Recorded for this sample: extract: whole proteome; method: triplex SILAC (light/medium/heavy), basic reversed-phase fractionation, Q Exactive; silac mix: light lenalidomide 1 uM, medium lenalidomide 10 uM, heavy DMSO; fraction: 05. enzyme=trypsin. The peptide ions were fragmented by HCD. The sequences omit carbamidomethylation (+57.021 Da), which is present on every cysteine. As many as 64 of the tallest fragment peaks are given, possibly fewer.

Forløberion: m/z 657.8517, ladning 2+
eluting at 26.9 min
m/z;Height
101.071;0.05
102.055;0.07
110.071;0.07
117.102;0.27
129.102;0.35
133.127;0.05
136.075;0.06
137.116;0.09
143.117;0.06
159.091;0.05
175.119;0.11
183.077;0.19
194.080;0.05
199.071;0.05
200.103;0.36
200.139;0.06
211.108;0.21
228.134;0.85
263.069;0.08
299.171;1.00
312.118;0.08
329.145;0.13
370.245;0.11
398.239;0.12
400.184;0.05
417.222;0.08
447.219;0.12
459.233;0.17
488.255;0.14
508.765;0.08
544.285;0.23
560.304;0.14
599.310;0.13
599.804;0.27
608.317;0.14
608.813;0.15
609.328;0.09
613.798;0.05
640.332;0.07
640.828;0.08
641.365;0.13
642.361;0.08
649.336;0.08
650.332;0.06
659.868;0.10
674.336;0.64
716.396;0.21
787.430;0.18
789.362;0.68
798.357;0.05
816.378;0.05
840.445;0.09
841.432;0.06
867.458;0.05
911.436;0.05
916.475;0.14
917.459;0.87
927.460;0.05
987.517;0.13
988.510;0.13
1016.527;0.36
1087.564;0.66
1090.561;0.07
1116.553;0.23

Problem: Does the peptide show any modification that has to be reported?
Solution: No, nothing to report.

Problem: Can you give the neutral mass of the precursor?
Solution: 1313.689 Da. Working: subtract the proton mass 1.00728 from the m/z, then multiply by 2.

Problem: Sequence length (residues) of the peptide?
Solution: It contains 11 residues.

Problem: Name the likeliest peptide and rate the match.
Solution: VQAVKDWANQR
Conf.: very strong

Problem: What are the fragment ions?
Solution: 101.071 -> imm. Q | 159.091 -> imm. W | 175.119 -> y1 | 200.103 -> internal-QA | 200.139 -> a2 | 211.108 -> b2-NH3 | 228.134 -> b2 | 299.171 -> b3 | 370.245 -> a4 | 398.239 -> b4 | 417.222 -> y3 | 459.233 -> y7++ | 488.255 -> y4 | 508.765 -> y8++ | 544.285 -> y9++ | 599.310 -> y10-H2O++ | 599.804 -> y10-NH3++ | 608.317 -> y10++ | 608.813 -> y10++ isotope | 641.365 -> b6 | 649.336 -> p-NH3++ | 674.336 -> y5 | 789.362 -> y6 | 917.459 -> y7 | 1016.527 -> y8 | 1087.564 -> y9

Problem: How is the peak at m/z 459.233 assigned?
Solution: The ion y7++ accounts for m/z 459.233: the last 7 residues (KDWANQR), charge 2+.

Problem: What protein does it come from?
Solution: Coilin (COIL, P38432), residues 205 to 215.

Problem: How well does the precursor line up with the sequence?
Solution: Since the calculated m/z is 657.8493, the error works out to +3.7 ppm.